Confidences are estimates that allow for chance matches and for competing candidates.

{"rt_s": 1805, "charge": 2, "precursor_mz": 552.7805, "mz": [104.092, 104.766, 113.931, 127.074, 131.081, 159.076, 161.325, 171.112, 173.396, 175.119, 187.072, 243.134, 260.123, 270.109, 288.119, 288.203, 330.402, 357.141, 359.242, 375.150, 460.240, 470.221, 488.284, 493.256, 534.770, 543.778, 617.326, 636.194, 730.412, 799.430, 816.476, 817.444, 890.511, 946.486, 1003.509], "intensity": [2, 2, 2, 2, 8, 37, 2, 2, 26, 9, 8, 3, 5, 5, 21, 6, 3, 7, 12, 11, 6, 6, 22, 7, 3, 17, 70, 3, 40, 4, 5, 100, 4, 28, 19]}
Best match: TGESLQ[Deamidated]EALR [0.99]
Mods: deamidation on Q6; Formula: C45H77N13O19; Bonds covered: 9 of 9; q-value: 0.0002; Protein match: Succinate dehydrogenase flavoprotein subunit (sdhA, A0A0D8FVX5); Location: 473-482; Observed mass: 1103.546 Da; Order taken from the database: none
Ion assignments:
y1: 175.119
y2: 288.203
y3: 359.242
y4: 488.284
y5: 617.326
y6: 730.412
y7: 817.444
y8: 946.486
y9: 1003.509
b2: 159.076
b3: 288.119
b4: 375.150
y7-18: 799.430
y9-18^2+: 493.256
b3-18: 270.109
b4-18: 357.141
b5-18: 470.221
a2: 131.081
a3: 260.123
parent-18^2+: 543.778
int(GE): 187.072
int(LQ[Deamidated]): 243.134

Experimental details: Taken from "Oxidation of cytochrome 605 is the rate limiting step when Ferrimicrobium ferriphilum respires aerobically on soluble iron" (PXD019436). The sample was prepared from Ferrimicrobium acidiphilum DSM 19497. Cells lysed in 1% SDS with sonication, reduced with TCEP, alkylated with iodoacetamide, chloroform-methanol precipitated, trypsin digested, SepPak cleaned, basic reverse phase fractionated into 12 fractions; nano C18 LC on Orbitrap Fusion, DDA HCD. Sample conditions: run type: fraction series; strain: DSM 19497; material: cells; fraction: basic reverse phase fraction 03. The digest was prepared with trypsin. The peptide ions were fragmented by HCD; the mass spectrometer was Orbitrap Fusion.